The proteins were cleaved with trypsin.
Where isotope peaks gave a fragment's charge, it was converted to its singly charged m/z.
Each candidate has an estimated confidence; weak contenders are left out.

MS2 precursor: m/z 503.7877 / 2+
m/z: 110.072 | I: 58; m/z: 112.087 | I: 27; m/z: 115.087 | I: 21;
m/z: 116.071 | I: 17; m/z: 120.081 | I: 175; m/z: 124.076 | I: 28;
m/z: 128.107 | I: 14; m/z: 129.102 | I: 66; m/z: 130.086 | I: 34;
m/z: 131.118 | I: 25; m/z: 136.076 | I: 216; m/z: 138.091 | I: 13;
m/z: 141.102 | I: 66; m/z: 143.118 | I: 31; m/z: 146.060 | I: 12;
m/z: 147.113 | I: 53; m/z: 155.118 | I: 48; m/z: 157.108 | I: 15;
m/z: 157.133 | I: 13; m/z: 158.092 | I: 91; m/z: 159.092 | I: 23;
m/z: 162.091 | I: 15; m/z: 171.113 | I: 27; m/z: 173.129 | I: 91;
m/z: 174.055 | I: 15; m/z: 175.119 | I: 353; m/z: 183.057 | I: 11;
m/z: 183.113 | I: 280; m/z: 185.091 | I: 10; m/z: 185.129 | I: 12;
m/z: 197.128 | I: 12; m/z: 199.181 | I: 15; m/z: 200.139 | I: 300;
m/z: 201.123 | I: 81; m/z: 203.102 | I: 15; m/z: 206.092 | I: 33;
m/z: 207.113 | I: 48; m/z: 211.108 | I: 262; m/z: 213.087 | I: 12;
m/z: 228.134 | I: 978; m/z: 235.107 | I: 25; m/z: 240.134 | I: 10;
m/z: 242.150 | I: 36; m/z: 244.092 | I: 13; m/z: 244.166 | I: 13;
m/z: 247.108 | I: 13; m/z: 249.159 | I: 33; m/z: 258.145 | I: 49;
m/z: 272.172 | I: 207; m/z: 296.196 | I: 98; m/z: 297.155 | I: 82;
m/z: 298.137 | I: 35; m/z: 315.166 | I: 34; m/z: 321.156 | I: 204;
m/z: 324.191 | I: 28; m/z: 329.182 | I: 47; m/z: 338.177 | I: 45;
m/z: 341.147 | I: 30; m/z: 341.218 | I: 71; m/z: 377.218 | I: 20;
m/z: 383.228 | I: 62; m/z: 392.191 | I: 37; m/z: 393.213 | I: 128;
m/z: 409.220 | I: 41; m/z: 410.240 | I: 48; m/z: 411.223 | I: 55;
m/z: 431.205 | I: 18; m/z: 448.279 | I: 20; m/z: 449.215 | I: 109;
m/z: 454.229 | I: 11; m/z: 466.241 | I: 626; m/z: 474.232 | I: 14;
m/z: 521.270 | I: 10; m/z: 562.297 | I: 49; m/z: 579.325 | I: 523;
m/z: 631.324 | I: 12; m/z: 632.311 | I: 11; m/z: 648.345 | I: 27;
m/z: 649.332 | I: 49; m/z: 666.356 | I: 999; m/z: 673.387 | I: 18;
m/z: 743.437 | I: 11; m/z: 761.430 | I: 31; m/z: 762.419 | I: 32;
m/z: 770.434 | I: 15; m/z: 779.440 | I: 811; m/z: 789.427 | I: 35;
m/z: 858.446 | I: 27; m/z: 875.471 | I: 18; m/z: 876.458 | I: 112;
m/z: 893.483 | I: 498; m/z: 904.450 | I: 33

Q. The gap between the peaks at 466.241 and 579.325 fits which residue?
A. Here the gap is 113.084, a match for leucine or isoleucine (L/I) with its residue mass of 113.084.

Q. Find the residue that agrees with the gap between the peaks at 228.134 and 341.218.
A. Observed 113.084, residue mass 113.084, matched to leucine or isoleucine (L/I).

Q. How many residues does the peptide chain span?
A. 9 residues in total.

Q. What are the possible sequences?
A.
1. INLSIGAYR (99%)

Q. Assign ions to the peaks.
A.
- y1, 175.119
- y3, 409.220
- y4, 466.241
- y5, 579.325
- y6, 666.356
- y7, 779.440
- y8, 893.483
- b2, 228.134
- b3, 341.218
- y1-H2O, 157.108
- y1-NH3, 158.092
- y2-NH3, 321.156
- y3-NH3, 392.191
- y4-NH3, 449.215
- y5-NH3, 562.297
- y6-H2O, 648.345
- y6-NH3, 649.332
- y7-H2O, 761.430
- y7-NH3, 762.419
- y8-H2O, 875.471
- y8-NH3, 876.458
- b2-NH3, 211.108
- b3-NH3, 324.191
- b4-H2O, 410.240
- b4-NH3, 411.223
- a2, 200.139
- internal IG-CO, 143.118
- internal IG, 171.113
- internal LS-CO, 173.129
- internal LS-H2O, 183.113
- internal LS, 201.123
- internal AY-CO, 207.113
- internal AY, 235.107
- internal SIG-H2O, 240.134
- internal IGA, 242.150
- internal SIG, 258.145
- internal NLS-H2O, 297.155
- internal NLS, 315.166
- internal SIGA, 329.182
- imm. R-NH3, 112.087
- imm. Y, 136.076

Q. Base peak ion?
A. For m/z 666.356, the assignment is y6: the last 6 residues (SIGAYR), charge 1+.

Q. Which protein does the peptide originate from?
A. Aspartate aminotransferase (LOC118263189, A0A9R0EFN9, Spodoptera frugiperda), residues 32 to 40 (other genes whose proteins hold it: 2).

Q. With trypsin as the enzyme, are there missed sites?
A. Missed cleavages: none.